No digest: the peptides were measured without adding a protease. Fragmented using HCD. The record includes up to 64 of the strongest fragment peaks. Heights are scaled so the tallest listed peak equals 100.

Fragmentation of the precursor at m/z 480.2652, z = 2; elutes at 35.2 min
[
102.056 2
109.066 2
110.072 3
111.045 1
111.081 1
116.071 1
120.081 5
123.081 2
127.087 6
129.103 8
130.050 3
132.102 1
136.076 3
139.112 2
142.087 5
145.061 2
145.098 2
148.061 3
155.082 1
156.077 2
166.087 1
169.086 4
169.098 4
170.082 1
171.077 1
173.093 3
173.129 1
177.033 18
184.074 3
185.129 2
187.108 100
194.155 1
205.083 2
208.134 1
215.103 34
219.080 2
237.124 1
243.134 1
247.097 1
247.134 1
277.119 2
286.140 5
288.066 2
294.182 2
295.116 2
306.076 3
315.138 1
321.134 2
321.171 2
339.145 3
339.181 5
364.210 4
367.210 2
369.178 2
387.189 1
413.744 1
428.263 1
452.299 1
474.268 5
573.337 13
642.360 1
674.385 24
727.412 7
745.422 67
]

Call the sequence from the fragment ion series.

The neutral mass calculated from the precursor m/z 480.2652 and charge 2+ is 958.516 Da.

y series, C-terminal residue first, counted from water plus a proton (19.018):
y1 148.061: +129.043 = E
y2 205.083: +57.022 = G
y4 474.268: +269.185 = a gap that could be L/I + R
y5 573.337: +99.069 = V
y6 674.385: +101.048 = T
y7 745.422: +71.037 = A
Going from the last y ion to the whole peptide (MH+): 214.10 = a gap that could be D + V

b ions, from the N-terminus, starting at a proton (1.007):
b2 215.103: +214.096 = a gap that could be D + V
b3 286.140: +71.037 = A
b4 387.189: +101.049 = T
b6 642.360: +255.171 = a gap that could be R + V
From the end of the b ladder to the whole peptide (MH+, less water): 299.15 = a gap that could be L/I + W

b 642.360 plus y 474.268 differs from the neutral mass plus two protons by 156.10 = R
b 642.360 plus y 205.083 differs from the neutral mass plus two protons by 113.09 = L/I

So far the sequence reads (214.096 Da)ATVRLGE, with masses in place of the unread parts. L stands for leucine or isoleucine, which have the same mass.

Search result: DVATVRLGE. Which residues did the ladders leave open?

214.096 Da is DV, whose residues add up to 214.095.
Whole peptide: calculated 958.508 Da, measured 958.516.

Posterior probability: 99%
Interpreted peaks:
187.108 → a2
745.422 → y7
215.103 → b2
674.385 → y6
573.337 → y5
727.412 → y7-H2O
286.140 → b3
474.268 → y4
364.210 → y7-H2O++
173.093 → internal-AT
130.050 → y1-H2O
148.061 → y1
145.098 → internal-AT-CO
205.083 → y2
102.056 → imm. E
369.178 → b4-H2O
155.082 → internal-AT-H2O
387.189 → b4
413.744 → y8-H2O++
428.263 → internal-ATVR
642.360 → b6